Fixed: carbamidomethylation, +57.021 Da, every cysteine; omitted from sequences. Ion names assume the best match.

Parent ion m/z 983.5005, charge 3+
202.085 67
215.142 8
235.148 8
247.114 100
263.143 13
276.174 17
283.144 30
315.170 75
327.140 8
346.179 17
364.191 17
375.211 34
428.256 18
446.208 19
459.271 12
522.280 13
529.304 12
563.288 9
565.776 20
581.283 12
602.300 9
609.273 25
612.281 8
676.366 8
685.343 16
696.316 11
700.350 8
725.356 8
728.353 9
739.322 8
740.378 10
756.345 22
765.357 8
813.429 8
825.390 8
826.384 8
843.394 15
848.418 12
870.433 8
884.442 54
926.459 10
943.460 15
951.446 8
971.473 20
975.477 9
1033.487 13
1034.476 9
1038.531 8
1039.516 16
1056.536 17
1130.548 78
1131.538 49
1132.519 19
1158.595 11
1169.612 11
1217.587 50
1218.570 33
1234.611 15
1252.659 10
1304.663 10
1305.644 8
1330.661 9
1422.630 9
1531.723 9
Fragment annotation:
247.114: y2+
1130.548: y9+
315.170: b3+
202.085: b2+
1217.587: y10+
375.211: y3+
283.144: internal PGQ
609.273: internal PGQYY
756.345: internal PGQYYF
565.776: y9++
446.208: internal PGQY
428.256: b4+
1056.536: b10+
276.174: internal FK
1039.516: b10-NH3+
685.343: y5+
943.460: b9+
522.280: y4+
1033.487: y8+
529.304: b5+
848.418: y6+
1252.659: b12-H2O+
602.300: internal YYFK
1330.661: y11+
1531.723: y13+
327.140: internal YY
215.142: internal LT
1038.531: b10-H2O+
Putative IDs: {"SNLLTQDNGILTFSNLSPGQYYFKPM": 0.99}
Molecular formula: C134H202N32O41S
Error: +12.6 ppm
Bonds covered: 16 of 25
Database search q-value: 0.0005
Precursor neutral mass: 2947.480 Da
Cleavage: one end was not made by the enzyme
Order taken from the database: S1-N2, Q6-G9, L11-F13, S14-N15, G19-Q20, P25-M26

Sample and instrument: organism=Homo sapiens. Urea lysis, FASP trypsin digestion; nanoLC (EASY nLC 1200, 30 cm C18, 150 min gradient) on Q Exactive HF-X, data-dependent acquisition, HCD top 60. Conditions of this sample: strain: HK-2; material: cells. The protein sample was treated with trypsin for digestion. Fragmented using HCD.